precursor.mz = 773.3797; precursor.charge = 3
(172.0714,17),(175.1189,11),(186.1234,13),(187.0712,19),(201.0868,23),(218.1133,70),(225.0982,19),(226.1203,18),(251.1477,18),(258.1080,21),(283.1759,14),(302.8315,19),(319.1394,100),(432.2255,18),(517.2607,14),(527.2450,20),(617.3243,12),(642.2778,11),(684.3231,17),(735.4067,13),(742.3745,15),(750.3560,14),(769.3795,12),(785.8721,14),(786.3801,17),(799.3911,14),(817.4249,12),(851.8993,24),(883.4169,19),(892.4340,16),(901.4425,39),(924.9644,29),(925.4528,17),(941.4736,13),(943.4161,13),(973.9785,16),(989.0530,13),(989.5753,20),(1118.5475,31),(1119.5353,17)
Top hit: NGFIQSLKDDPSQSANVLGEAQ (0.90)
Modified residues: none; Chemical formula: C98H156N28O37; Precursor error: -0.6 ppm; Explained intensity: 52%; Protein match: Immunoglobulin G-binding protein A (spa, P38507); Organism: Staphylococcus aureus; Specificity: one end was not made by the enzyme; Order not fixed by the main ion series: N1-G2, Q5-D10, P11-N16, L18-E20, A21-Q22
Peak annotations: 218.1133 -> y2 | 517.2607 -> y5 | 172.0714 -> b2 | 319.1394 -> b3 | 432.2255 -> b4 | 1118.5475 -> b10 | 851.8993 -> b16^2 | 901.4425 -> b17^2 | 201.0868 -> y2-NH3 | 750.3560 -> b14-H2O^2 | 785.8721 -> b15-H2O^2 | 892.4340 -> b17-H2O^2 | 187.0712 -> int GE | 258.1080 -> int GEA | 786.3801 -> b15-H2O^2 isotope

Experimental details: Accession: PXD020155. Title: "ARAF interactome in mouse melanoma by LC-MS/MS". The sample under study is from Mus musculus. Sample details: strain: NRAS-mutated mouse melanoma cells; material: cultured melanoma cells; medium: HAM F-12 with 10% fetal bovine serum; extract: anti-ARAF immunoprecipitation, on-bead tryptic digest. Proteins were proteolysed with trypsin. The fragmentation method was HCD, and the measurements were made on Q Exactive HF-X.